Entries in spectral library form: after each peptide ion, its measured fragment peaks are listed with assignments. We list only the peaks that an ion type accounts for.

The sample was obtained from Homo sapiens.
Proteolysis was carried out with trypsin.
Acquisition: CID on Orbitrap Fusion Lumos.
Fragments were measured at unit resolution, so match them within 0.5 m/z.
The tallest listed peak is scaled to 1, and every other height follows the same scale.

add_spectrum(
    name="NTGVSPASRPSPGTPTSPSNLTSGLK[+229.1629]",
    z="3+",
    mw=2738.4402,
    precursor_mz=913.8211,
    data={372.1: (0.05, "b4"), 376.3: (0.11, "y1"), 459.1: (0.04, "b5"), 546.3: (0.18, "y3"), 547.3: (0.05, "y3 isotope"), 573.6: (0.13, "y9++"), 633.4: (0.24, "y4"), 634.4: (0.05, "y4 isotope"), 697.4: (0.05, "b8-NH3"), 716.1: (0.59, "y12++"), 734.5: (0.33, "y5"), 735.4: (0.15, "y5 isotope"), 761.4: (0.11, "y21+++"), 789.1: (0.13, "b17-H2O++"), 790.2: (0.14, "y22+++"), 843.5: (0.35, "y15++"), 846.4: (0.05, "b18++"), 847.5: (0.09, "y6"), 848.6: (0.05, "y6 isotope"), 870.4: (0.19, "b9"), 871.4: (0.08, "b9 isotope"), 876.0: (0.10, "y25+++"), 878.1: (0.25, "y16-H2O++"), 890.1: (0.06, "b19++"), 935.8: (0.23, "y17++"), 961.5: (0.06, "y7"), 1003.4: (0.10, "b21++"), 1048.6: (0.06, "y8"), 1054.4: (0.20, "b11 or b22++"), 1098.0: (0.17, "b23++"), 1141.6: (0.95, "y21++"), 1145.7: (0.16, "y9"), 1146.7: (0.14, "y9 isotope"), 1183.0: (0.17, "b25++"), 1184.9: (1.00, "y22++"), 1232.8: (0.08, "y10"), 1233.7: (0.06, "y10 isotope"), 1263.1: (0.16, "y24++"), 1292.6: (0.06, "b14-NH3"), 1309.6: (0.25, "b14"), 1310.6: (0.17, "b14 isotope"), 1430.7: (0.05, "y12"), 1431.6: (0.06, "y12 isotope"), 1594.8: (0.06, "b17"), 1595.7: (0.06, "b17 isotope")}
)
Match probability: 99%

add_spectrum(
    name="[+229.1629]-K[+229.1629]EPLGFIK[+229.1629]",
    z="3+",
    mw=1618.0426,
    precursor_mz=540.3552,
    data={358.7: (1.00, "b2++"), 376.3: (0.57, "y1"), 377.3: (0.11, "y1 isotope"), 463.7: (0.54, "b4++"), 489.4: (0.25, "y2"), 492.4: (0.31, "b5++"), 534.4: (0.52, "p-H2O+++"), 565.9: (0.38, "b6++"), 613.5: (0.17, "b7-H2O++"), 622.6: (0.47, "b7++"), 636.5: (0.18, "y3"), 693.4: (0.51, "y4"), 694.5: (0.07, "y4 isotope"), 716.5: (0.13, "b2"), 806.5: (0.09, "y5"), 903.5: (0.55, "y6"), 904.6: (0.13, "y6 isotope")}
)
Match probability: 99%

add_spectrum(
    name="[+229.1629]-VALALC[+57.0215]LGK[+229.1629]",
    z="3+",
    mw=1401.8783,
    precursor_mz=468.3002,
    data={273.8: (0.14, "y3++"), 349.3: (0.20, "b5++"), 353.8: (0.21, "y4++"), 376.4: (0.13, "y1"), 377.4: (0.01, "y1 isotope"), 410.4: (0.07, "y5++"), 415.3: (0.02, "y2-H2O"), 429.4: (0.53, "b6++"), 433.3: (1.00, "y2"), 434.3: (0.08, "y2 isotope"), 485.9: (0.52, "b7++"), 513.4: (0.01, "b3"), 514.4: (0.24, "b8++"), 546.4: (0.34, "y3"), 547.3: (0.04, "y3 isotope"), 584.4: (0.12, "b4"), 585.4: (0.01, "b4 isotope"), 697.5: (0.19, "b5"), 698.4: (0.04, "b5 isotope"), 706.4: (0.03, "y4"), 857.5: (0.19, "b6"), 858.5: (0.05, "b6 isotope")}
)
Match probability: 99%

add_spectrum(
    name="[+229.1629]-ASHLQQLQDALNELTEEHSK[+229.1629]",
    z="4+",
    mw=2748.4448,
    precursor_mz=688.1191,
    data={319.8: (0.06, "b4++"), 376.2: (0.17, "y1"), 383.9: (0.54, "b5++"), 447.9: (1.00, "b6++"), 463.3: (0.26, "y2"), 464.2: (0.11, "y2 isotope"), 480.4: (0.08, "y6++"), 497.2: (0.07, "a3"), 504.6: (0.70, "b7++"), 525.3: (0.35, "b3"), 526.3: (0.14, "b3 isotope"), 568.5: (0.38, "b8++"), 600.4: (0.20, "y3"), 626.1: (0.45, "b9++"), 638.4: (0.34, "b4"), 658.6: (0.30, "y9++"), 661.6: (0.28, "b10++"), 715.1: (0.23, "y10++"), 718.2: (0.10, "b11++"), 729.5: (0.11, "y4"), 750.6: (0.35, "y11++"), 766.4: (0.15, "b5"), 839.7: (0.13, "b13++"), 840.5: (0.13, "y5-H2O"), 872.3: (0.49, "y13++"), 928.8: (0.43, "y14++"), 959.6: (0.09, "y6"), 992.8: (0.12, "y15++")}
)
Match probability: 99%

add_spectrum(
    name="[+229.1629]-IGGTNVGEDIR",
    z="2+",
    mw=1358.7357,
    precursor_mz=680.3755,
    data={271.1: (0.02, "y2-NH3"), 288.2: (0.43, "y2"), 315.2: (0.02, "a1"), 343.2: (0.03, "b1"), 403.2: (0.02, "y3"), 558.3: (0.01, "b4"), 771.5: (0.05, "b6"), 828.5: (0.02, "b7"), 957.5: (0.06, "b8"), 1017.5: (0.10, "y10"), 1054.5: (0.02, "b9-H2O"), 1072.6: (1.00, "b9"), 1185.6: (0.03, "b10")}
)
Match probability: 99%